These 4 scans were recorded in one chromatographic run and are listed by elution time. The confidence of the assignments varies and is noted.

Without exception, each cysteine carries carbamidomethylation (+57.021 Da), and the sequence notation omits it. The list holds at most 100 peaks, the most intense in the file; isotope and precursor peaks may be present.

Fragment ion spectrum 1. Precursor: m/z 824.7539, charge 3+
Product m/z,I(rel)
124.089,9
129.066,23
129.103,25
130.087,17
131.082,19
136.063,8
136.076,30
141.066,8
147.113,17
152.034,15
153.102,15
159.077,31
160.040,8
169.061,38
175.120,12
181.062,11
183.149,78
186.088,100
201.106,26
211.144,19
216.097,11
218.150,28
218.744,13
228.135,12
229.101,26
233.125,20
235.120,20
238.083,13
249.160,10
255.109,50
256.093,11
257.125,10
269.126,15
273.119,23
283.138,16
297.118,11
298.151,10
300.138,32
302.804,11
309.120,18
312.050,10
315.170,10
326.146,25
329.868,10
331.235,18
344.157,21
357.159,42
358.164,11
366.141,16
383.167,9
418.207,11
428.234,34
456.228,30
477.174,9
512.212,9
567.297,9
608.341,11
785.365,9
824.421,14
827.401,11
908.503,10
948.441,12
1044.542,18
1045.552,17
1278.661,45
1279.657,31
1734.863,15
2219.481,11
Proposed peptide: GQSAGQPIPMAGVPHHAVENYLAK (confidence 0.90)
Intensity explained: 53%
Backbone bonds with an ion: 9 of 23
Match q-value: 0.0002
Protein's organism: Proteus mirabilis
Peak annotations: 129.103 is y1-H2O, 130.087 is y1-NH3, 136.076 is immonium Y, 147.113 is y1, 169.061 is b2-NH3, 186.088 is b2, 216.097 is int(SAG), 218.150 is y2, 228.135 is int(AGV), 255.109 is b3-H2O, 256.093 is b3-NH3, 257.125 is int(AGQ), 273.119 is b3, 283.138 is int(GQP), 300.138 is int(PMA), 326.146 is b4-H2O, 331.235 is y3, 344.157 is b4, 357.159 is int(PMAG), 358.164 is int(PMAG) 13C, 383.167 is b5-H2O, 456.228 is int(PMAGV), 512.212 is b6-NH3, 567.297 is int(PIPMAG), 608.341 is y5, 1044.542 is y9, 1045.552 is y9 13C, 1278.661 is y11, 1279.657 is y11 13C

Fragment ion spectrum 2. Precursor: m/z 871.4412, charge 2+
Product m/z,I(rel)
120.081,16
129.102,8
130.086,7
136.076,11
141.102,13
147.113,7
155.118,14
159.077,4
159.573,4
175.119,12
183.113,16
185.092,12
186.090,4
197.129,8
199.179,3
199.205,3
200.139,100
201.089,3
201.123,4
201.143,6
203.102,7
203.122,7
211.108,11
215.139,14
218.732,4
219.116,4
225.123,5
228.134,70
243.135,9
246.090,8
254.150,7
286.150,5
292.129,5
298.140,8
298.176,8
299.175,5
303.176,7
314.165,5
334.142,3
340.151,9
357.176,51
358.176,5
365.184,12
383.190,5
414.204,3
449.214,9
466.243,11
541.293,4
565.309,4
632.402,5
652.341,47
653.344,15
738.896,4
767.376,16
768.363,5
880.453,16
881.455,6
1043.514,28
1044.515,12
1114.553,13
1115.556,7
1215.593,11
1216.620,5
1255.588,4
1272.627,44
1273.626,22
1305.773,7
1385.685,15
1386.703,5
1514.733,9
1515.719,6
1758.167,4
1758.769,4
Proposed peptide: NIEIGTAYLDSVYQR (confidence 0.99)
Intensity explained: 70%
Backbone bonds with an ion: 13 of 14
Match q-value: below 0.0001
Protein's organism: Proteus mirabilis
Peak annotations: 136.076 is immonium Y, 159.077 is int(GT), 175.119 is y1, 200.139 is a2, 201.143 is a2 13C, 211.108 is b2-NH3, 215.139 is int(IE-CO), 225.123 is int(IE-H2O), 228.134 is b2, 243.135 is int(IE), 286.150 is y2-NH3, 292.129 is int(YQ), 303.176 is y2, 340.151 is b3-NH3, 357.176 is b3, 358.176 is b3 13C, 449.214 is y3-NH3, 466.243 is y3, 565.309 is y4, 652.341 is y5, 653.344 is y5 13C, 767.376 is y6, 880.453 is y7, 881.455 is y7 13C, 1043.514 is y8, 1044.515 is y8 13C, 1114.553 is y9, 1115.556 is y9 13C, 1215.593 is y10, 1255.588 is y11-NH3, 1272.627 is y11, 1273.626 is y11 13C, 1385.685 is y12, 1514.733 is y13

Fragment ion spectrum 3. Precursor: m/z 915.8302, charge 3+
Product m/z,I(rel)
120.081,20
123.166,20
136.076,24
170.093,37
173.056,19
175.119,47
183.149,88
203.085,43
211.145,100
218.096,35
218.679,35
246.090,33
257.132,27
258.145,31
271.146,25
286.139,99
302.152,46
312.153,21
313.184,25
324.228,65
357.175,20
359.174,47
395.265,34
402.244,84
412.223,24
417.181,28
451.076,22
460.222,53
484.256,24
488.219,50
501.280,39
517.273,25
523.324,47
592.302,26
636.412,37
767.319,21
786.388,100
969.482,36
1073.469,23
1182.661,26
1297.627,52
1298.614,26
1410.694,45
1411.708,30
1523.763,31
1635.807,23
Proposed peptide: DGLMAVLPIIAQIINSQHNTVDQVR (confidence 0.90)
Intensity explained: 48%
Backbone bonds with an ion: 11 of 24
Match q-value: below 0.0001
Protein's organism: Proteus mirabilis
Peak annotations: 173.056 is b2, 175.119 is y1, 258.145 is a3, 286.139 is b3, 302.152 is int(GLM), 313.184 is int(IAQ), 324.228 is int(LPI), 395.265 is int(PIIA), 402.244 is y3, 417.181 is b4, 460.222 is a5, 488.219 is b5, 517.273 is y4, 523.324 is int(PIIAQ), 592.302 is y10 2+, 636.412 is int(PIIAQI), 1297.627 is y11, 1410.694 is y12, 1411.708 is y12 13C, 1523.763 is y13

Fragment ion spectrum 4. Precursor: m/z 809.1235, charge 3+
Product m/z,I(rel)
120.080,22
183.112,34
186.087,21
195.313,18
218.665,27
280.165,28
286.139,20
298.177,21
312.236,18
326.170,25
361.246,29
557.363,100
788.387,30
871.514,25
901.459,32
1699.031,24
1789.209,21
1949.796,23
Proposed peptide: YPDLVAEILSAVVNAVDVPVTLK (confidence 0.60)
Peak annotations: 280.165 is int(PVT-H2O), 286.139 is int(AVD), 298.177 is int(PVT), 326.170 is int(PDL), 361.246 is y3, 557.363 is y5, 788.387 is b7, 901.459 is b8

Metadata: The study covers Candida albicans and Proteus mirabilis HI4320. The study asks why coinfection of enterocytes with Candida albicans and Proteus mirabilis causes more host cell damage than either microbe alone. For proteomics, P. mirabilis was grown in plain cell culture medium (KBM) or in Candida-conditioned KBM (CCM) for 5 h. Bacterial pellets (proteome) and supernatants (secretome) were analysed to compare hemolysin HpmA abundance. Sample conditions: strain: HI4320; medium: KBM cell culture medium; treatment: none (unconditioned medium); time: 5 h. The protein sample was treated with trypsin for digestion. Acquisition was done on Q Exactive HF.